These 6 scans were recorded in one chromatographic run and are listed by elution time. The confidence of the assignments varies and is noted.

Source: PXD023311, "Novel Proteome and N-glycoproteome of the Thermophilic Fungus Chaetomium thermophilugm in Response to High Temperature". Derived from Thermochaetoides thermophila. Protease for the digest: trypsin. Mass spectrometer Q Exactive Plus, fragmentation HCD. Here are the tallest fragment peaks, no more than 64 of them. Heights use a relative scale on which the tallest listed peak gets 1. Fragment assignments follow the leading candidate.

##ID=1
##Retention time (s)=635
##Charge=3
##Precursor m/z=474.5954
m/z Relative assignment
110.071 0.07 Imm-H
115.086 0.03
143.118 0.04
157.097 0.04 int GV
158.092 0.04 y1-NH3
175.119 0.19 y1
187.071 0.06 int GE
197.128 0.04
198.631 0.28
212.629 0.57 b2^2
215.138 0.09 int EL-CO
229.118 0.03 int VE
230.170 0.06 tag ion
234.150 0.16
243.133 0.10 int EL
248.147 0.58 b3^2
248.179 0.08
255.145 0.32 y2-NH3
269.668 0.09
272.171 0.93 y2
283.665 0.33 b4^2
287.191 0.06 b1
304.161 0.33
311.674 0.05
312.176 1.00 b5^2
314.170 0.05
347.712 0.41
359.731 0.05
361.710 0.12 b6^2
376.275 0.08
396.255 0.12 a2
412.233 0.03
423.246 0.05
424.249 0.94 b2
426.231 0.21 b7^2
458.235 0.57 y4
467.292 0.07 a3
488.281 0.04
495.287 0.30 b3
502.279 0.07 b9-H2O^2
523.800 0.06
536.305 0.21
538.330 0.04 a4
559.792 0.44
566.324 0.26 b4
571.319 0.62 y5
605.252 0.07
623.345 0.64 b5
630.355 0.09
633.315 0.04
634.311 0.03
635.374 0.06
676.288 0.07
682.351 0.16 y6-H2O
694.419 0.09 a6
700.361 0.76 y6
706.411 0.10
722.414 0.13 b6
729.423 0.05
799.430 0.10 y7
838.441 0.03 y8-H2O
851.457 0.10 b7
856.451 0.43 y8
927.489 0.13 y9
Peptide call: (tmt)-GHAAGVELGEPR
Confidence in the match: 99%

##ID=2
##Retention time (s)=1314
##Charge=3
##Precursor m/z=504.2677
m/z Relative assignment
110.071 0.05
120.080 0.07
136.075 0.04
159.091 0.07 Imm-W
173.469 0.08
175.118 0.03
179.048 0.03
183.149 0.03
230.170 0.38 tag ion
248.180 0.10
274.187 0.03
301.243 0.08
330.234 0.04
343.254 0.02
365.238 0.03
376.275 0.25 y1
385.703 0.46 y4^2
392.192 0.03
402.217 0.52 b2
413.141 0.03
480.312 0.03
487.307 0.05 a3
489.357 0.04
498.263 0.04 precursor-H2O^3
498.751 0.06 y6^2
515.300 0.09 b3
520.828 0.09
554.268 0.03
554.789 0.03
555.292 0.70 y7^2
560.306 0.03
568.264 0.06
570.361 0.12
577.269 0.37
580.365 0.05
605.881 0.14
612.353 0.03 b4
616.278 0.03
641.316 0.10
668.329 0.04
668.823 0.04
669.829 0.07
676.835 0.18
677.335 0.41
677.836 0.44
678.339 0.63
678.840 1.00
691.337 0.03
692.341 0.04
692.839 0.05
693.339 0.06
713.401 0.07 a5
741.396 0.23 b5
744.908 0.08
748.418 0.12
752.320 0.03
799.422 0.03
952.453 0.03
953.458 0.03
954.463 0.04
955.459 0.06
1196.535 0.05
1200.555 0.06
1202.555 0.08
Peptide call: (tmt)-GDLPEGWEK(tmt), carrying a sodium ion in place of a proton (+21.982 Da) at an undetermined site
Confidence in the match: 90%

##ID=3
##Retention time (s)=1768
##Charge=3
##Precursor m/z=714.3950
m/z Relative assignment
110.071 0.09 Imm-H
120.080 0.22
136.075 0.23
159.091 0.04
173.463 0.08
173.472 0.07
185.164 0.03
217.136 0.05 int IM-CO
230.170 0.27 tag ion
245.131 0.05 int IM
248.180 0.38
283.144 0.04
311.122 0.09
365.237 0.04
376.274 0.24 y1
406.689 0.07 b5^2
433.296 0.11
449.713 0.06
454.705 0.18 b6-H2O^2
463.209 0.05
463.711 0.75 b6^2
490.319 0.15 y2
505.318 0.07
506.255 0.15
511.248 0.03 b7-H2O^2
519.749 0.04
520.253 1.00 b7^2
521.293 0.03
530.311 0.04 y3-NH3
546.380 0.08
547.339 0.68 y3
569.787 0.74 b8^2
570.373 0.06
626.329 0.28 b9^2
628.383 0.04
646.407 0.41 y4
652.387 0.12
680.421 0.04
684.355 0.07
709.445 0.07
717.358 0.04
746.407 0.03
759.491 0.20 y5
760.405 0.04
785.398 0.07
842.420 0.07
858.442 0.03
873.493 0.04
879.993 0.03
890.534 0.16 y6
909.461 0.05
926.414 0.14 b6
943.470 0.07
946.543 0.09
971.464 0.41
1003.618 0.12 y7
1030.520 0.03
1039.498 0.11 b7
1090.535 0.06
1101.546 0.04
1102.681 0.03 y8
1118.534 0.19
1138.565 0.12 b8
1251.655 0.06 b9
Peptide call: (tmt)-DH(cam)ADSNIVIMLVGNK(tmt)
Confidence in the match: 55%
Other candidates: (tmt)-D(cam)HADSNIVIMLVGNK(tmt) [10%]; (tmt)-DHAD(cam)SNIVIMLVGNK(tmt) [10%]
The fragments leave the site open.

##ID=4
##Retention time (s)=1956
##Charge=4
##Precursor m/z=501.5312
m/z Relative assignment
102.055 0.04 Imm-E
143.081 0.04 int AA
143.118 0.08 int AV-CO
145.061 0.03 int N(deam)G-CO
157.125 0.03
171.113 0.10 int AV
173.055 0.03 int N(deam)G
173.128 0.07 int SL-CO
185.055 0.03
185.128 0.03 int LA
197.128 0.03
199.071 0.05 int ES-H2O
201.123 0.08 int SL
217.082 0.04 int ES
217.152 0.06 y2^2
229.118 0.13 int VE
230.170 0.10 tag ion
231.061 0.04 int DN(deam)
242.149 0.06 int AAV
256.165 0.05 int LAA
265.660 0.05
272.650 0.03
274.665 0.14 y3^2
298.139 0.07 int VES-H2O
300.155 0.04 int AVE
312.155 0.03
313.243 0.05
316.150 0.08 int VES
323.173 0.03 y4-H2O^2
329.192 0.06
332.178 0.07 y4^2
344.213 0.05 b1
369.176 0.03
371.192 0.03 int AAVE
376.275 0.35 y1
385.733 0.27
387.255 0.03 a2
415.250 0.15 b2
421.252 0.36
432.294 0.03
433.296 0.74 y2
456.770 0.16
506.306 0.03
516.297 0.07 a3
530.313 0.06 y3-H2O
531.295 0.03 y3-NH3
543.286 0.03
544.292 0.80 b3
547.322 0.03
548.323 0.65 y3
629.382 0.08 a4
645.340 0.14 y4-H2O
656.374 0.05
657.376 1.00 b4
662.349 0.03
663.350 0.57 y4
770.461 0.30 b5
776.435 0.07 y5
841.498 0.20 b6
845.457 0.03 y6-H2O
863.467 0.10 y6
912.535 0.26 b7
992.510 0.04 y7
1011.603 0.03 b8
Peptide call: (tmt)-NAELLAAVESLDN(deam)GK(tmt)
Confidence in the match: 99%

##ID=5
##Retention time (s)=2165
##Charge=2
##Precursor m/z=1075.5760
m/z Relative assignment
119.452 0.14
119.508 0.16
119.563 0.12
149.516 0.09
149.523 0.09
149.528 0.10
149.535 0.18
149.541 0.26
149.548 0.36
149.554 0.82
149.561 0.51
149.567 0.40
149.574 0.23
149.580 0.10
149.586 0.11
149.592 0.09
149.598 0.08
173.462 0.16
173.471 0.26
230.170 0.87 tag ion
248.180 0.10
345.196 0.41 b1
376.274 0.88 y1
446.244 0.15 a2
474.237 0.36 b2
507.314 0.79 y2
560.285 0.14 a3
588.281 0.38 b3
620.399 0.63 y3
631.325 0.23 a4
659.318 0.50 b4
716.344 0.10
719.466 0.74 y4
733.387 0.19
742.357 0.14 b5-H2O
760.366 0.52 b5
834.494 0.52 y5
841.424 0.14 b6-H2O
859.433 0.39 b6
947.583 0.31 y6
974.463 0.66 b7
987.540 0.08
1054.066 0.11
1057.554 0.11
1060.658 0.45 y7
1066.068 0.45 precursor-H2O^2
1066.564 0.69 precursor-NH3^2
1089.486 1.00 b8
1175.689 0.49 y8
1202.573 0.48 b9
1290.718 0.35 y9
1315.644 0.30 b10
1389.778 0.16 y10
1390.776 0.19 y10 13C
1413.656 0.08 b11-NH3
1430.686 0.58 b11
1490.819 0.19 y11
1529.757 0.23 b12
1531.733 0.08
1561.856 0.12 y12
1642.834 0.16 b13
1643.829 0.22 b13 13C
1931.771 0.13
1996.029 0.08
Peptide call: (tmt)-DENATVDDLIDVIMK(tmt) at M+1
Confidence in the match: 99%

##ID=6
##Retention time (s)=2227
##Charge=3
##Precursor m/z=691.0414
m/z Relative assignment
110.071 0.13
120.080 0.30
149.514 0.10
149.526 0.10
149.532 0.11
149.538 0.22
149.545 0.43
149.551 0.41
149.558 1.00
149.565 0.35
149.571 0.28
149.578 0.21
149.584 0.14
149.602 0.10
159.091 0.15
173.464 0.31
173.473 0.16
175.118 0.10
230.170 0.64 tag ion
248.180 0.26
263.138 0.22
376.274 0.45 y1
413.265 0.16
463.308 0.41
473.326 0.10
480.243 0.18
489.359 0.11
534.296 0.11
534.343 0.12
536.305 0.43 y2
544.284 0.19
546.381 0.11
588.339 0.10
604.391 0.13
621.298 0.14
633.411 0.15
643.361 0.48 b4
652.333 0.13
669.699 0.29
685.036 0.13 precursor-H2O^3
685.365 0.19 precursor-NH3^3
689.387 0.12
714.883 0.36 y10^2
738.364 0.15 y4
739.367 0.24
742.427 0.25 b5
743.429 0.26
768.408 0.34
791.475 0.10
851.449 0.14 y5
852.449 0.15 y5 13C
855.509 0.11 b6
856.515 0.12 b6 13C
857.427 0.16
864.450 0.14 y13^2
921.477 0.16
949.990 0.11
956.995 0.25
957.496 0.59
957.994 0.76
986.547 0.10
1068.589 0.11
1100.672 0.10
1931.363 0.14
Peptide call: (tmt)-NAIDVLETLLSDC(cam)K(tmt) with a sodium ion in place of a proton (+21.982 Da) (unlocalised)
Confidence in the match: 90%